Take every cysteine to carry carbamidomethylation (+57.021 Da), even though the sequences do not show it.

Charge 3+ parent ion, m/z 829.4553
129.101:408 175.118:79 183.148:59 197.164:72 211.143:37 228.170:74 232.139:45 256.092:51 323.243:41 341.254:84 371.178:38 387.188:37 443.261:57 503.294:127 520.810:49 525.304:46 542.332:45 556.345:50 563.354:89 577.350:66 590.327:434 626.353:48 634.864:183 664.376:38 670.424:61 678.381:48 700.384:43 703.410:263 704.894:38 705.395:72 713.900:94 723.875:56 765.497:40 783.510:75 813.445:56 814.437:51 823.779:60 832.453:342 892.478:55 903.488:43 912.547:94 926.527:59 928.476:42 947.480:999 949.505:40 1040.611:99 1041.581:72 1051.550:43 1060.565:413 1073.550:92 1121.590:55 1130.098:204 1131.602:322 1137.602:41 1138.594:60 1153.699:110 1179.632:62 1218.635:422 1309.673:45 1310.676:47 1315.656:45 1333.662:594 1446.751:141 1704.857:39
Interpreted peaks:
y1 +R	175.12
y4 +SQL	503.29
y5 +S	590.33
y6 +I	703.41
y7 +E	832.45
y8 +D	947.48
y9 +I	1060.57
y10 +A	1131.60
y11 +S	1218.64
y12 +N(deam)	1333.66
y13 +L	1446.75
y13^2	723.88
y19^2	1073.55
y20^2 +L	1130.10
y21^2 +V	1179.63
b2 +KV	228.17
b3 +L	341.25
b5 +SN	542.33
b6 +K	670.42
b7 +I	783.51
b8 +E	912.55
b9 +Q	1040.61
b9^2	520.81
b10 +L	1153.70
b10^2	577.35
b11^2 +N(deam)	634.86
b12^2 +S	678.38
b13^2 +A	713.90
b16^2 +IDE	892.48
y7-H2O	814.44
y12-H2O	1315.66
y20-NH3^2	1121.59
b2-NH3	211.14
b3-H2O	323.24
b5-NH3	525.30
b7-H2O	765.50
b11-NH3^2	626.35
b13-H2O^2	704.89
prec-NH3^3	823.78
internal LN(deam)SA	387.19
internal LSNK	443.26
Sequences that fit:
#1 KVLSNKIEQLN(deam)SAIDEISSQLR (very strong, 99%)
PTMs: deamidation on N11
Molecular formula: C106H184N30O38
Mass error: +2.1 ppm
Intensity explained: 80%
Bond coverage: 18 of 21
Precursor neutral mass: 2485.344 Da

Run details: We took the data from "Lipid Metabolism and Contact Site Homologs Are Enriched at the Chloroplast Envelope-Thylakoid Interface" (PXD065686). Species sampled: Lathyrus oleraceus. Sample conditions: material: chloroplast membrane fraction; extract: sucrose gradient membrane fraction, in-gel tryptic digest. Digestion was done with trypsin. These spectra were measured on Orbitrap Eclipse.